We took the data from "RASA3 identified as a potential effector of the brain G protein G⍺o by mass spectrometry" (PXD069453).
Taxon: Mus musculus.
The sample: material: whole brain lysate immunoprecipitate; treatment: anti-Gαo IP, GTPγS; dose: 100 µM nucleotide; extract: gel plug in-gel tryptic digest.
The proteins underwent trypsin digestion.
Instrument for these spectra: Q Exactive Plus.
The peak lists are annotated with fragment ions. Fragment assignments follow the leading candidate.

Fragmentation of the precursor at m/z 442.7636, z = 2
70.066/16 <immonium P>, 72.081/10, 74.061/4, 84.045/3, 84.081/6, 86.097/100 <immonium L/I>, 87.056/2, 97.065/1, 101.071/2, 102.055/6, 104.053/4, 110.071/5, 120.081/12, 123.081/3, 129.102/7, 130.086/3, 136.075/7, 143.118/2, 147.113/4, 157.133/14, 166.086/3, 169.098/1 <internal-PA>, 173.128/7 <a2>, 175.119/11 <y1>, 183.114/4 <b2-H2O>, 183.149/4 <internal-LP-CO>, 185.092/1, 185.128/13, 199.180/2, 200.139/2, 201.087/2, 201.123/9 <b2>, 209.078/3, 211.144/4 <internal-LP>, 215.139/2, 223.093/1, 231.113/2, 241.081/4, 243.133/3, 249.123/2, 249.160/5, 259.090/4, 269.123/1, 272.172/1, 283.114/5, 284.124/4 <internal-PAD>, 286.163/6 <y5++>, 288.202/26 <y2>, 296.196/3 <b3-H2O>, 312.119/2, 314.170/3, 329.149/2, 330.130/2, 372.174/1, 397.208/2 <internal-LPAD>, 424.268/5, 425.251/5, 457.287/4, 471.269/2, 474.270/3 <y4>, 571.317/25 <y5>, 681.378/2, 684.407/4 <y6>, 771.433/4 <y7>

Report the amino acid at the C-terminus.
The residue is arginine (R).

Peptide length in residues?
Residues: 8.

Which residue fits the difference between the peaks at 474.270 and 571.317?
The residue matching the gap of 97.047 is proline (P), residue mass 97.053.

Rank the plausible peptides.
LSLPADIR
How sure: 0.99

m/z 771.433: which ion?
The peak at m/z 771.433 is the ion y7, which here means the last 7 residues (SLPADIR), charge 1+.